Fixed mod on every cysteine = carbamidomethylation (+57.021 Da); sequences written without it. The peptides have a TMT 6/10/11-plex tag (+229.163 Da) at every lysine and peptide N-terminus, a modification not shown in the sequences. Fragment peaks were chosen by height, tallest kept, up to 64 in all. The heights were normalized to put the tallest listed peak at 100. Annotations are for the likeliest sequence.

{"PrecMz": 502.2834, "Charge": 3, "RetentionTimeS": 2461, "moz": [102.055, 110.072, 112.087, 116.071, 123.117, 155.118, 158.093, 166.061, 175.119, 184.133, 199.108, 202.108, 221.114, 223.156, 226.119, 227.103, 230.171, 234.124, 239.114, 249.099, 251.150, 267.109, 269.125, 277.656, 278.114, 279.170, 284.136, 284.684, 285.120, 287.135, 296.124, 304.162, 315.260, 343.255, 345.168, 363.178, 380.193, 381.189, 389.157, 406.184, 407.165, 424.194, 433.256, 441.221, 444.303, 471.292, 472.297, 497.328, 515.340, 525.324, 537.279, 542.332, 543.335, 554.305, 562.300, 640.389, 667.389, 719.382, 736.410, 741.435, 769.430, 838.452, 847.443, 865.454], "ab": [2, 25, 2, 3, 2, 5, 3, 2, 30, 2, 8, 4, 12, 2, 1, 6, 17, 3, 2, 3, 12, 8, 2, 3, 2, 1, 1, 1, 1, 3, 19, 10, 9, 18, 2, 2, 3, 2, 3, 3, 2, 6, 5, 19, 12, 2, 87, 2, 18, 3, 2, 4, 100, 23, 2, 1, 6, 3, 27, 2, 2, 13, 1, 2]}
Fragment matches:
imm(E)	102.06
imm(H)	110.07
imm(R-NH3)	112.09
y1-NH3+	158.09
y1+	175.12
int. PE-CO	199.11
y3++	221.11
int. LH-CO	223.16
int. PE	227.10
tag ion	230.17
int. HE-CO	239.11
int. HE-H2O	249.10
int. LH	251.15
int. HE	267.11
y4++	277.66
int. PES[Dehydrated]-H2O	278.11
y2-NH3+	287.14
int. PES[Dehydrated]	296.12
y2+	304.16
a1+	315.26
b1+	343.26
int. LHE	380.19
y3-NH3+	424.19
int. S[Dehydrated]ILH	433.26
y3+	441.22
a2+	444.30
b2+	472.30
a3+	515.34
b3-H2O+	525.32
y4-NH3+	537.28
b3+	543.34
y4+	554.31
b4+	640.39
y5+	667.39
y6-NH3+	719.38
y6+	736.41
a5+	741.44
b5+	769.43
b6+	838.45
y7-H2O+	847.44
y7+	865.45
Proposed peptide: LEAPES[Dehydrated]ILHER
Reliability: highly likely, 90%
Precursor mass error: +2.3 ppm | Intensity explained: 91% | Protein: Titin (Ttn, A2ASS6) | Residues: 3439-3449 | Stretches of unproven order: none

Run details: Taxon: Mus musculus. The sample: strain: C57BL/6 background; material: tibialis anterior muscle; health: mixed: healthy and Duchenne muscular dystrophy models; time: 16 weeks of age; multiplexed genotypes: wild type, mdx, mdx52 (3 mice each); fraction: IEF fraction 64. The protease used was trypsin. Instrument: Q Exactive; fragmentation: HCD.